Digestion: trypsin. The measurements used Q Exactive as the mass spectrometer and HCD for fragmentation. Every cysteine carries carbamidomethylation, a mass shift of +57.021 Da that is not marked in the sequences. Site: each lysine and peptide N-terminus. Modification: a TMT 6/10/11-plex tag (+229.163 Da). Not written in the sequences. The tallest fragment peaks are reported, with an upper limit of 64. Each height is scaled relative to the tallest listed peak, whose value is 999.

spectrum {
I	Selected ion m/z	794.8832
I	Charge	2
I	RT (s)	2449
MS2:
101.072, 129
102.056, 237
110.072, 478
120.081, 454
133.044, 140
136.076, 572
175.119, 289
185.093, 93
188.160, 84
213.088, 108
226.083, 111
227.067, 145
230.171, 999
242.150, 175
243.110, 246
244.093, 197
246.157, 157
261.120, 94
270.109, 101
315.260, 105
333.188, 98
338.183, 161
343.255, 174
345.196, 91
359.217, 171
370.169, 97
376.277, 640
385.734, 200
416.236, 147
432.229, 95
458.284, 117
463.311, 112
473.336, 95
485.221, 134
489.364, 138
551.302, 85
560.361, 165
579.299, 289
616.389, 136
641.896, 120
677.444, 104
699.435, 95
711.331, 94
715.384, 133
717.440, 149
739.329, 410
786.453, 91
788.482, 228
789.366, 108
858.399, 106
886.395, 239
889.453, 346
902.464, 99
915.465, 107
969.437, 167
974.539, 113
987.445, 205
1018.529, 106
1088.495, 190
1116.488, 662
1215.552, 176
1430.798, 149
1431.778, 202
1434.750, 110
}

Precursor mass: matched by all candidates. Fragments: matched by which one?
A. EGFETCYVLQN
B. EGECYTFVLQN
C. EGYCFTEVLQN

C

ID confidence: 99%
Annotation:
ion	m/z
y2	261.120
b1	359.217
b2	416.236
b3	579.299
b4	739.329
b5	886.395
b6	987.445
b7	1116.488
b8	1215.552
y2-18	243.110
y2-17	244.093
b6-18	969.437
a3	551.302
a4	711.331
a5	858.399
a7	1088.495
imm(Q)	101.072
imm(E)	102.056
imm(F)	120.081
imm(C(cam))	133.044
imm(Y)	136.076
tag ion	230.171